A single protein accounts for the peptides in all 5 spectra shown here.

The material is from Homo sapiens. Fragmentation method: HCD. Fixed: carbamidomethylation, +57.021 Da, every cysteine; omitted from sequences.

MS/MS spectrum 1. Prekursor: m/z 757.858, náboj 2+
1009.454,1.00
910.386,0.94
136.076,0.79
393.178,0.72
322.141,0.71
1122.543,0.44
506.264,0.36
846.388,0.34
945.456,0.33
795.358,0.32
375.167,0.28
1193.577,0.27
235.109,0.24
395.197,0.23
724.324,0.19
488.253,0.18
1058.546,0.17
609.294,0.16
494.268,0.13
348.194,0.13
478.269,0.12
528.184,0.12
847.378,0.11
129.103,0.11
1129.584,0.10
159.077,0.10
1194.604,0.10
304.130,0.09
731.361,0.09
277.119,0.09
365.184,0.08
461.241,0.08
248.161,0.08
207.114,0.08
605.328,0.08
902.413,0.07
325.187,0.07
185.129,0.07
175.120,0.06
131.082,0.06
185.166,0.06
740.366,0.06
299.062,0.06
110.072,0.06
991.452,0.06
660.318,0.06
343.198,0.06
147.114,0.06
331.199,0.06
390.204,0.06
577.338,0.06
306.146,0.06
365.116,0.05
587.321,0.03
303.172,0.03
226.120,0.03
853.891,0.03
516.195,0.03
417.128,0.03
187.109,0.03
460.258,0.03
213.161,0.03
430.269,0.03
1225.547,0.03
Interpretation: SAYALVDADDVM(ox)TK
Confidence: very strong, 99%
Other possibilities: none
Fragment annotation:
m/z 147.114: y_1
m/z 248.161: y_2
m/z 395.197: y_3
m/z 494.268: y_4
m/z 609.294: y_5
m/z 724.324: y_6
m/z 795.358: y_7
m/z 910.386: y_8
m/z 1009.454: y_9
m/z 1122.543: y_10
m/z 1193.577: y_11
m/z 159.077: b_2
m/z 322.141: b_3
m/z 393.178: b_4
m/z 506.264: b_5
m/z 605.328: b_6
m/z 129.103: y_1-H2O
m/z 331.199: y_3-CH4SO
m/z 430.269: y_4-CH4SO
m/z 660.318: y_6-CH4SO
m/z 731.361: y_7-CH4SO
m/z 846.388: y_8-CH4SO
m/z 945.456: y_9-CH4SO
m/z 991.452: y_9-H2O
m/z 1058.546: y_10-CH4SO
m/z 1129.584: y_11-CH4SO
m/z 304.130: b_3-H2O
m/z 375.167: b_4-H2O
m/z 488.253: b_5-H2O
m/z 587.321: b_6-H2O
m/z 131.082: a_2
m/z 365.184: a_4
m/z 478.269: a_5
m/z 577.338: a_6
m/z 185.129: AL internal
m/z 185.166: LV-CO internal
m/z 207.114: AY-CO internal
m/z 213.161: LV internal
m/z 235.109: AY internal
m/z 306.146: AYA internal
m/z 348.194: YAL internal
m/z 417.128: DADD internal
m/z 136.076: imm(Y)

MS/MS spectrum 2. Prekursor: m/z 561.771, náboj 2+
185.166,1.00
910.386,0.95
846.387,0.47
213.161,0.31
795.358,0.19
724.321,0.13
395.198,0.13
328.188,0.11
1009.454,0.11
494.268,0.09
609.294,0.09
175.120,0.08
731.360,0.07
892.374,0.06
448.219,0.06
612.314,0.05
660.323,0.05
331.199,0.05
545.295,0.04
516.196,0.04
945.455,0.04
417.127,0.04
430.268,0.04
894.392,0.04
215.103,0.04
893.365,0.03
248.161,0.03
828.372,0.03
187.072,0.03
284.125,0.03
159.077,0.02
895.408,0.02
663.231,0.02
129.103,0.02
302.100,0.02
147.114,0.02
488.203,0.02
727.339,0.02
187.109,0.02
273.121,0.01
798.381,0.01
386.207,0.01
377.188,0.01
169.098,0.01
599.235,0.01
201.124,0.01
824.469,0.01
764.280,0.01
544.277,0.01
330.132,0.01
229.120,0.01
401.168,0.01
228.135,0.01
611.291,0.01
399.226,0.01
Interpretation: LVDADDVM(ox)TK
Confidence: very strong, 99%
Other possibilities: none
Fragment annotation:
m/z 147.114: y_1
m/z 248.161: y_2
m/z 395.198: y_3
m/z 494.268: y_4
m/z 609.294: y_5
m/z 724.321: y_6
m/z 795.358: y_7
m/z 910.386: y_8
m/z 1009.454: y_9
m/z 213.161: b_2
m/z 328.188: b_3
m/z 399.226: b_4
m/z 129.103: y_1-H2O
m/z 331.199: y_3-CH4SO
m/z 377.188: y_3-H2O
m/z 430.268: y_4-CH4SO
m/z 545.295: y_5-CH4SO
m/z 660.323: y_6-CH4SO
m/z 731.360: y_7-CH4SO
m/z 846.387: y_8-CH4SO
m/z 892.374: y_8-H2O
m/z 893.365: y_8-NH3
m/z 945.455: y_9-CH4SO
m/z 185.166: a_2
m/z 159.077: DA-CO internal
m/z 187.072: DA internal
m/z 187.109: VD-CO internal
m/z 215.103: VD internal
m/z 302.100: DAD internal
m/z 330.132: DDV internal
m/z 401.168: VDAD internal
m/z 417.127: DADD internal

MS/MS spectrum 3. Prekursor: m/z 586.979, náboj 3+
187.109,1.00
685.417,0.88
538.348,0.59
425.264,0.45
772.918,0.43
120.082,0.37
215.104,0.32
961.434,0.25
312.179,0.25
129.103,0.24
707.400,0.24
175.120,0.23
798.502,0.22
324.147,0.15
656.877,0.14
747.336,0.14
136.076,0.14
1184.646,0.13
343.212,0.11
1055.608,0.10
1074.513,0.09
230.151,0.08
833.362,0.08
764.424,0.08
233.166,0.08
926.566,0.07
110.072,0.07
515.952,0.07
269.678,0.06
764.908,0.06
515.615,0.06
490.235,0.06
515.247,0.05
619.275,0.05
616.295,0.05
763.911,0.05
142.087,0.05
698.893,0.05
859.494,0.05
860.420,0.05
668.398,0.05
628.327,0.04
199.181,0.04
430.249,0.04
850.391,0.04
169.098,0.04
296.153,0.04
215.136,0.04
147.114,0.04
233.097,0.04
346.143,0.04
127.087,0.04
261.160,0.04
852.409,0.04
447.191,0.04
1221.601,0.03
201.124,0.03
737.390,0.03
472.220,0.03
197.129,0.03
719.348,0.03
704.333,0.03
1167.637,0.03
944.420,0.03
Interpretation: DVMTKEEQIFLLHR
Confidence: very strong, 99%
Other possibilities: none
Fragment annotation:
m/z 175.120: y_1
m/z 312.179: y_2
m/z 425.264: y_3
m/z 538.348: y_4
m/z 269.678: y_4^2
m/z 685.417: y_5
m/z 343.212: y_5^2
m/z 798.502: y_6
m/z 926.566: y_7
m/z 1055.608: y_8
m/z 1184.646: y_9
m/z 656.877: y_10^2
m/z 707.400: y_11^2
m/z 772.918: y_12^2
m/z 515.615: y_12^3
m/z 215.104: b_2
m/z 346.143: b_3
m/z 447.191: b_4
m/z 704.333: b_6
m/z 961.434: b_8
m/z 1074.513: b_9
m/z 763.911: y_12-H2O^2
m/z 472.220: b_8-H2O^2
m/z 187.109: a_2
m/z 230.151: TK internal
m/z 233.097: MT internal
m/z 233.166: IF-CO internal
m/z 261.160: IF internal
m/z 490.235: MTKE internal
m/z 515.247: KEEQ internal
m/z 110.072: imm(H)
m/z 120.082: imm(F)
m/z 515.952: y_12^3 iso1

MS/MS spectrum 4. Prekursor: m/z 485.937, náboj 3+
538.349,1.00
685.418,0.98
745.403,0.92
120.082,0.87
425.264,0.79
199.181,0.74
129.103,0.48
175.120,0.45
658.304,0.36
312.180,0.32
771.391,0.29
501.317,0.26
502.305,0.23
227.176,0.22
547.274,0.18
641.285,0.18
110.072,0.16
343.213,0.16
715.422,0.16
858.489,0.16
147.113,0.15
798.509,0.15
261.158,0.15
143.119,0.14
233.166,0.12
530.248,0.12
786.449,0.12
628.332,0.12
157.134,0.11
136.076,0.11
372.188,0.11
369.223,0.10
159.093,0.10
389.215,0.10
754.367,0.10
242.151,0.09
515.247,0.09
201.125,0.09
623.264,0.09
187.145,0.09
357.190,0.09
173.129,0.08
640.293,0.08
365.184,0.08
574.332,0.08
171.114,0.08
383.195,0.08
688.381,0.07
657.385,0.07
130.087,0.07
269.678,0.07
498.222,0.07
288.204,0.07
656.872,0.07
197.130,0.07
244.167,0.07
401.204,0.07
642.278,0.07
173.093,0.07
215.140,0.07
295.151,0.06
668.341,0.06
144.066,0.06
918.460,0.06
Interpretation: (ac)-TKEEQIFLLHR
Confidence: very strong, 99%
Other possibilities: none
Fragment annotation:
m/z 175.120: y_1
m/z 312.180: y_2
m/z 425.264: y_3
m/z 538.349: y_4
m/z 269.678: y_4^2
m/z 685.418: y_5
m/z 343.213: y_5^2
m/z 798.509: y_6
m/z 656.872: y_10^2
m/z 144.066: b_1
m/z 401.204: b_3
m/z 530.248: b_4
m/z 658.304: b_5
m/z 771.391: b_6
m/z 918.460: b_7
m/z 295.151: y_2-NH3
m/z 383.195: b_3-H2O
m/z 640.293: b_5-H2O
m/z 641.285: b_5-NH3
m/z 754.367: b_6-NH3
m/z 244.167: a_2
m/z 199.181: LL-CO internal
m/z 227.176: LL internal
m/z 242.151: QI internal
m/z 502.305: QIFL internal
m/z 515.247: KEEQ internal
m/z 110.072: imm(H)
m/z 120.082: imm(F)

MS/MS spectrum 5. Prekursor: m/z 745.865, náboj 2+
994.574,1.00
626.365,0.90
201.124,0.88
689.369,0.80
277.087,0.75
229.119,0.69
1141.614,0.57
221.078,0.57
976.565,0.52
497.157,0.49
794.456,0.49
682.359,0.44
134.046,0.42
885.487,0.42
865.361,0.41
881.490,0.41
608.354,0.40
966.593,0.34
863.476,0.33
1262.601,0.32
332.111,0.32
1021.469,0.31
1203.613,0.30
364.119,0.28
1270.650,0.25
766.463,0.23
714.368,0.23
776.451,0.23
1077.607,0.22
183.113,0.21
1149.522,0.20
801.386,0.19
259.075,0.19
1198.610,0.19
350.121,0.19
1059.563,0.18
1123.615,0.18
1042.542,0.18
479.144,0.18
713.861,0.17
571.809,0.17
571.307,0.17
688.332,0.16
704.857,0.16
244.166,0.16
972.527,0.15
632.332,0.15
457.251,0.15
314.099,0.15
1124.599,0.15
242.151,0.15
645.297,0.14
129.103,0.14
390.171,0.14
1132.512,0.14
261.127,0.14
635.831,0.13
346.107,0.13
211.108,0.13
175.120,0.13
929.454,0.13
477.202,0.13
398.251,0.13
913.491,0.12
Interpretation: EVLQRPASIM(ox)ESD
Confidence: very strong, 99%
Other possibilities: none
Fragment annotation:
m/z 134.046: y_1
m/z 221.078: y_2
m/z 350.121: y_3
m/z 497.157: y_4
m/z 865.361: y_8
m/z 1021.469: y_9
m/z 1149.522: y_10
m/z 1262.601: y_11
m/z 229.119: b_2
m/z 626.365: b_5
m/z 794.456: b_7
m/z 881.490: b_8
m/z 994.574: b_9
m/z 1141.614: b_10
m/z 571.307: b_10^2
m/z 1270.650: b_11
m/z 635.831: b_11^2
m/z 332.111: y_3-H2O
m/z 479.144: y_4-H2O
m/z 1198.610: y_11-CH4SO
m/z 211.108: b_2-H2O
m/z 608.354: b_5-H2O
m/z 776.451: b_7-H2O
m/z 863.476: b_8-H2O
m/z 976.565: b_9-H2O
m/z 1077.607: b_10-CH4SO
m/z 201.124: a_2
m/z 766.463: a_7
m/z 713.861: p-CH4SO^2
m/z 242.151: LQ internal
m/z 259.075: M(ox)E-H2O internal
m/z 261.127: IM(ox) internal
m/z 277.087: M(ox)E internal
m/z 346.107: M(ox)ES-H2O internal
m/z 364.119: M(ox)ES internal
m/z 390.171: IM(ox)E internal
m/z 398.251: LQR internal
m/z 477.202: SIM(ox)E internal
m/z 645.297: PASIM(ox)E internal
m/z 571.809: b_10^2 iso1
m/z 714.368: p-CH4SO^2 iso1

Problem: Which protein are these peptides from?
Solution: Parathyroid hormone/parathyroid hormone-related peptide receptor (PTH1R, Q03431).

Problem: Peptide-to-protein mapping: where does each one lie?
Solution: SAYALVDADDVMTK (21-34), LVDADDVMTK (25-34), DVMTKEEQIFLLHR (30-43), TKEEQIFLLHR (33-43), EVLQRPASIMESD (54-66).

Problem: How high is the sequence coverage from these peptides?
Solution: Coverage: 36 of 593 residues, 6%.